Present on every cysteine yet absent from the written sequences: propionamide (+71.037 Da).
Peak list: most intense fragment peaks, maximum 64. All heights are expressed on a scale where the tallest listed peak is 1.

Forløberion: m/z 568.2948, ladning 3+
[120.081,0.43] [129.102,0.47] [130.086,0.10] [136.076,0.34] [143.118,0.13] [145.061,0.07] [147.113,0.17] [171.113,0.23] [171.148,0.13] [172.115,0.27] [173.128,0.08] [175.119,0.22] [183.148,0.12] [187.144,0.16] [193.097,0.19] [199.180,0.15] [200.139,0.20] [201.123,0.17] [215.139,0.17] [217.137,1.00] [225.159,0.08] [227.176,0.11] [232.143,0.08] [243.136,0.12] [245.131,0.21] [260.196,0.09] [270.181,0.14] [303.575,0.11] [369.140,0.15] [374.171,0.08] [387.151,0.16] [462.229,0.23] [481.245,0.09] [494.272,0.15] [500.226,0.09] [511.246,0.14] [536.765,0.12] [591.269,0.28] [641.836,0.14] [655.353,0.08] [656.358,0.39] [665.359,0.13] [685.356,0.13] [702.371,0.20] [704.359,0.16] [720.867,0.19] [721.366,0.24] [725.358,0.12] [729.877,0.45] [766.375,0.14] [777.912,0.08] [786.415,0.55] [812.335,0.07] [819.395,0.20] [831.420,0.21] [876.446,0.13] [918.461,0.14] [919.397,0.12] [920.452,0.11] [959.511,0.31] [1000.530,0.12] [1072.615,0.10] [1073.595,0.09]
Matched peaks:
| m/z | ion |
|---|---|
| 129.102 | y1-H2O |
| 130.086 | y1-NH3 |
| 147.113 | y1 |
| 217.137 | a2 |
| 245.131 | b2 |
| 260.196 | y2 |
| 369.140 | internal-EEQ-H2O |
| 374.171 | b3 |
| 387.151 | internal-EEQ |
| 656.358 | y11-H2O++ |
| 665.359 | y11++ |
| 685.356 | y6-NH3 |
| 702.371 | y6 |
| 720.867 | y12-H2O++ |
| 721.366 | y12-NH3++ |
| 729.877 | y12++ |
| 777.912 | y13-NH3++ |
| 786.415 | y13++ |
| 831.420 | y7 |
| 959.511 | y8 |
Assignment: MLEEQIKEGEQQLK
How sure: 0.99
Chemical formula: C72H123N19O26S
Monoisotopic mass: 1701.8607 Da
Error: +1.1 ppm
Share of listed intensity explained: 45%
Bonds covered: 8 of 13
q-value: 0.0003
Species: Bos taurus

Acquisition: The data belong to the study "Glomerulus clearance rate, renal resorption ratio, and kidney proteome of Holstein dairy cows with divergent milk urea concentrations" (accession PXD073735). The sample originates from Bos taurus. Protease: trypsin. Instrument: Q Exactive HF.